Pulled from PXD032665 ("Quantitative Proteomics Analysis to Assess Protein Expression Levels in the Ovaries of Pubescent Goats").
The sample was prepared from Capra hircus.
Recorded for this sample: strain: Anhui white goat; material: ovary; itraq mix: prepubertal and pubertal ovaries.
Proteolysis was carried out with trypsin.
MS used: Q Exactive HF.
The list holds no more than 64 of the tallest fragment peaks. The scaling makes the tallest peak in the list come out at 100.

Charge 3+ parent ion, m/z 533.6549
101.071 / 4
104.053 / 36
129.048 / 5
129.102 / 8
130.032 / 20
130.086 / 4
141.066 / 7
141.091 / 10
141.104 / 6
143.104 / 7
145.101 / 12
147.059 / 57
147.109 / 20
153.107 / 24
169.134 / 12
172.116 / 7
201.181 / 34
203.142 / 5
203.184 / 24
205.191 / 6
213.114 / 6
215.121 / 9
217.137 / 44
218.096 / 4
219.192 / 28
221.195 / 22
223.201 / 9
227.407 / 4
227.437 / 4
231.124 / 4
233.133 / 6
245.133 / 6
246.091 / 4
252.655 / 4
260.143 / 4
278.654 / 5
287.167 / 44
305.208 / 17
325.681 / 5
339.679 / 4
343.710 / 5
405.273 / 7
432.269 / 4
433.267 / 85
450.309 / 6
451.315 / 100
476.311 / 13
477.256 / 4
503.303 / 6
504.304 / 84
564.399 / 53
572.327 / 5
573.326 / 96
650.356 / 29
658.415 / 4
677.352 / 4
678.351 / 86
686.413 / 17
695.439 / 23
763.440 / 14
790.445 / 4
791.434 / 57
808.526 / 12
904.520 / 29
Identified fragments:
451.315,y1 +K[+304.2054]
564.399,y2 +I
695.439,y3 +M
808.526,y4 +L
433.267,b1 +[+304.2054]-Q
504.304,b2 +A
678.351,b3 +C[+71.0371]
791.434,b4 +I
904.520,b5 +L
405.273,a1
476.311,a2
650.356,a3
763.440,a4
218.096,internal-AC[+71.0371]-CO
246.091,internal-AC[+71.0371]
101.071,Q immonium
104.053,M immonium
Plausible peptides: {"[+304.2054]-QAC[+71.0371]ILMIK[+304.2054]": "moderate"}
Neutral mass: 1597.943 Da